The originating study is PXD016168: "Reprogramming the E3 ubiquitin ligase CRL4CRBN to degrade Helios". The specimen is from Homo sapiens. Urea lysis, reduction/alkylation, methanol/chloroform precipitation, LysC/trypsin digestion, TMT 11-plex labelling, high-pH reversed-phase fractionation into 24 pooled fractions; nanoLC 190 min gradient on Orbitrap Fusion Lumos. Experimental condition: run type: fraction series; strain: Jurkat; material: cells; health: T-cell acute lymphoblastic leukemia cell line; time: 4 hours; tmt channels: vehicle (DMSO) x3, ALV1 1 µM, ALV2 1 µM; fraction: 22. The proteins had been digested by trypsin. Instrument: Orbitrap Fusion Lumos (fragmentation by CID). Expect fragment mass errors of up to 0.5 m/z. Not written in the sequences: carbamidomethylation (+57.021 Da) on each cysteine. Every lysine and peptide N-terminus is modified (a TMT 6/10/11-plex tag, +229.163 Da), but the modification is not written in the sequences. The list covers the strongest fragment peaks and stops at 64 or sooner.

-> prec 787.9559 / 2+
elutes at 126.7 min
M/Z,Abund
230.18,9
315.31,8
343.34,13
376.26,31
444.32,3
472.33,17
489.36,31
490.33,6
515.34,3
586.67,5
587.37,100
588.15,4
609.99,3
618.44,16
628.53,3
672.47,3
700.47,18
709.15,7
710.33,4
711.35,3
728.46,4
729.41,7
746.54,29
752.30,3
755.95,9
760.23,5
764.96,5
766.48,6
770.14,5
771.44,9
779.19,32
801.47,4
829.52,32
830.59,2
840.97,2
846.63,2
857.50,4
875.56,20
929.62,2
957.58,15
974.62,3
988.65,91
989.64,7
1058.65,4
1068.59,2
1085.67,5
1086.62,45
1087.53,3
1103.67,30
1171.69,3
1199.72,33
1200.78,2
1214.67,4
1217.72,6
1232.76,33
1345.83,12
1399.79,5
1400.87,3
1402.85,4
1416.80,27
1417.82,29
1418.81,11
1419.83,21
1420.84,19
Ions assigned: 315.31 [a(1)], 343.34 [b(1)], 376.26 [y(1)], 444.32 [a(2)], 472.33 [b(2)], 489.36 [y(2)], 490.33 [y(2) M+1], 587.37 [b(3)], 618.44 [y(3)], 672.47 [a(4)], 700.47 [b(4)], 728.46 [y(4)-H2O], 729.41 [y(4)-NH3], 746.54 [y(4)], 779.19 [prec-H2O++], 801.47 [a(5)], 829.52 [b(5)], 830.59 [b(5) M+1], 857.50 [y(5)-H2O], 875.56 [y(5)], 929.62 [a(6)], 957.58 [b(6)], 988.65 [y(6)], 989.64 [y(6) M+1], 1058.65 [a(7)], 1068.59 [b(7)-H2O], 1085.67 [y(7)-H2O], 1086.62 [b(7)], 1087.53 [b(7) M+1], 1103.67 [y(7)], 1171.69 [a(8)], 1199.72 [b(8)], 1200.78 [b(8) M+1], 1214.67 [y(8)-H2O], 1232.76 [y(8)]
Ranking: {"IEDLEQEIK": 0.99}
Mods: only the fixed ones
Error: +0.2 ppm
Matched intensity: 74%
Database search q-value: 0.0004
Source protein: GRIP and coiled-coil domain-containing protein 2 (GCC2, Q8IWJ2)
Organism: Homo sapiens
Neutral mass: 1573.897 Da
Residues whose order the peaks leave open: none